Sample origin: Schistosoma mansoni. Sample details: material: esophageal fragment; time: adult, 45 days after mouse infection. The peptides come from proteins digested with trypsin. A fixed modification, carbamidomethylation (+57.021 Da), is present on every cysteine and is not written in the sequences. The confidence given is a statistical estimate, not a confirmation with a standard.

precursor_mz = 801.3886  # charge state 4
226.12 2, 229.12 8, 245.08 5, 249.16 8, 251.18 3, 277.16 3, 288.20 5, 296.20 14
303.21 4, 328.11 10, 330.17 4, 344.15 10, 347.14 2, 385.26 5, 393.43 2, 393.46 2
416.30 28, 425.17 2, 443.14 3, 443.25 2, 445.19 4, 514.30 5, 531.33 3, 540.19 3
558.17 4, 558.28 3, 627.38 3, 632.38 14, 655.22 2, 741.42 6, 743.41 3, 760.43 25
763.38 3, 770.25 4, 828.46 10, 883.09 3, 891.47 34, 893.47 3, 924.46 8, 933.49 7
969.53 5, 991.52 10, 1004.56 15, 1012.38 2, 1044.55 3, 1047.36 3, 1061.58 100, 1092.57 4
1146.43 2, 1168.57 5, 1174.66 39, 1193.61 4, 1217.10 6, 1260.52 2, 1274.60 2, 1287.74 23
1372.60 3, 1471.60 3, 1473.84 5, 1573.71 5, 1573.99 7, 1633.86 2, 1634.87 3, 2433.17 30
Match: ITVEDPDPDDDDNKCSVLIGLMQTDIRK
Est. probability: 99%
Formula: C133H220N36O51S2; Monoisotopic mass: 3201.5170 Da; Explained intensity: 76%; Bond coverage: 16 of 27; Precursor neutral mass: 3201.525 Da
Identified fragments: 303.21 = y2 | 416.30 = y3 | 531.33 = y4 | 632.38 = y5 | 760.43 = y6 | 891.47 = y7 | 1004.56 = y8 | 1061.58 = y9 | 1174.66 = y10 | 1287.74 = y11 | 1473.84 = y13 | 1168.57 = y20 2+ | 2433.17 = y21 | 1217.10 = y21 2+ | 1274.60 = y22 2+ | 443.25 = b4 | 558.28 = b5 | 514.30 = y4-NH3 | 743.41 = y6-NH3 | 1044.55 = y9-NH3 | 296.20 = b3-H2O | 229.12 = int VE | 245.08 = int ED | 328.11 = int DPD | 330.17 = int TVE | 344.15 = int VED | 347.14 = int CSV | 425.17 = int DPDP | 443.14 = int DPDD | 445.19 = int TVED | 540.19 = int PDPDD | 558.17 = int PDDDD | 655.22 = int PDPDDD